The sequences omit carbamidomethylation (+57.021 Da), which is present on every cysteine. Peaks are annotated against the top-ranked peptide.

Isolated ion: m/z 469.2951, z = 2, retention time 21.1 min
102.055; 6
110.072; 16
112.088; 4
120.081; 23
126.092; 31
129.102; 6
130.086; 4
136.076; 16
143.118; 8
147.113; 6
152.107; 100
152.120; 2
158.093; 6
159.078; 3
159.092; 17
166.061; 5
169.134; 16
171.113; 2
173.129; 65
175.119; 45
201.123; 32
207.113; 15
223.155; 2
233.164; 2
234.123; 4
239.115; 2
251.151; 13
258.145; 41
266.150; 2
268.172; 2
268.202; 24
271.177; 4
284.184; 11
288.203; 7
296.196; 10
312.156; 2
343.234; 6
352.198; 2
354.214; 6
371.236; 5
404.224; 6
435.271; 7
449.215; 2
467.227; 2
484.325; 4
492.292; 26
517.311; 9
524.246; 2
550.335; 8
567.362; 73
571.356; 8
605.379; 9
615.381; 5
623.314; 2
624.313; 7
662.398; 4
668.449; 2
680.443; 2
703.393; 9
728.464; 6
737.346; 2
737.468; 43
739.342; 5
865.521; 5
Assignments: [(175.119, "y1"), (371.236, "y2"), (567.362, "y4"), (284.184, "y4^2"), (680.443, "y5"), (737.468, "y6"), (201.123, "b2"), (258.145, "b3"), (158.093, "y1-NH3"), (354.214, "y2-NH3"), (550.335, "y4-NH3"), (173.129, "a2"), (143.118, "LG-CO internal"), (171.113, "LG internal"), (268.202, "VK[Crotonyl]-CO internal"), (296.196, "VK[Crotonyl] internal"), (112.088, "imm R-NH3")]
What it could be:
1. SLGLPVK[Crotonyl]R, firm
Molecular formula: C43H76N12O11
Calculated monoisotopic mass: 936.5757 Da
Bonds covered: 5 of 7
From protein: Threonine synthase (thrC, P00934)
Protein positions: 261-268
Neutral mass: 936.576 Da

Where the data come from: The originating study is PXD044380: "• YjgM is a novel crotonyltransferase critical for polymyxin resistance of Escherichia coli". Origin (species): Escherichia coli. The study asks whether lysine crotonylation occurs in Escherichia coli and how the crotonyltransferase YjgM affects polymyxin resistance through crotonylation of PmrA. Crotonylated peptides were enriched from whole-cell protein digests and analysed by LC-MS/MS. Only one wild-type run is deposited here. The protein sample was treated with trypsin for digestion. Run on Q Exactive, fragmented with HCD.